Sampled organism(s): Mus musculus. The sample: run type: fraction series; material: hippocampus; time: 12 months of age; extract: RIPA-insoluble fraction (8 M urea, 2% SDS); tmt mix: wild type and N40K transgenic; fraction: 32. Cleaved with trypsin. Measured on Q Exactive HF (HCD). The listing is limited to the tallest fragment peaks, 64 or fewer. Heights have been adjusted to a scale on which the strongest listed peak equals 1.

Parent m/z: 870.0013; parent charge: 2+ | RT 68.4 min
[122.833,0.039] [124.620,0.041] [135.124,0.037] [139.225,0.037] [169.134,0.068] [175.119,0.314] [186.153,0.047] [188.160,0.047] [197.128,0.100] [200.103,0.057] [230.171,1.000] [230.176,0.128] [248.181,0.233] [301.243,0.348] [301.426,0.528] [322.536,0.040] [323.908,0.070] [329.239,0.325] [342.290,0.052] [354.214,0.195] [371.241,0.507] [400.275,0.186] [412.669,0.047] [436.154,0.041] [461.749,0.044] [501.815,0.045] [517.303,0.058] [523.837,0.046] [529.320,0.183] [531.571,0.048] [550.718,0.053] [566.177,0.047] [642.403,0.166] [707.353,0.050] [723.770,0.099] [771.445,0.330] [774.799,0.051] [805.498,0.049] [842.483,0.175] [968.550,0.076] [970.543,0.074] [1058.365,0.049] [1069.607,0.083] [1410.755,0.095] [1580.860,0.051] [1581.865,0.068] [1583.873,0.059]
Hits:
1) (+229.16)-VAELEAQVAVEPVR, secure
Calculated mass: 1737.9828 Da
Bonds covered: 10 of 13
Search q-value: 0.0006
Taxon: Mus musculus
Observed mass: 1737.988 Da
Fragment assignments:
[122.833,0.039](?) [124.620,0.041](?) [135.124,0.037](?) [139.225,0.037](?) [169.134,0.068](internal PV-CO) [175.119,0.314](y1) [186.153,0.047](?) [188.160,0.047](?) [197.128,0.100](internal PV) [200.103,0.057](internal AQ) [230.171,1.000](whole tag) [230.176,0.128](?) [248.181,0.233](?) [301.243,0.348](a1) [301.426,0.528](?) [322.536,0.040](?) [323.908,0.070](?) [329.239,0.325](b1) [342.290,0.052](?) [354.214,0.195](y3-NH3) [371.241,0.507](y3) [400.275,0.186](b2) [412.669,0.047](?) [436.154,0.041](?) [461.749,0.044](?) [501.815,0.045](?) [517.303,0.058](?) [523.837,0.046](?) [529.320,0.183](b3) [531.571,0.048](?) [550.718,0.053](?) [566.177,0.047](?) [642.403,0.166](b4) [707.353,0.050](?) [723.770,0.099](?) [771.445,0.330](b5) [774.799,0.051](?) [805.498,0.049](?) [842.483,0.175](b6) [968.550,0.076](y9) [970.543,0.074](b7) [1058.365,0.049](?) [1069.607,0.083](b8) [1410.755,0.095](y13) [1580.860,0.051](?) [1581.865,0.068](?) [1583.873,0.059](?)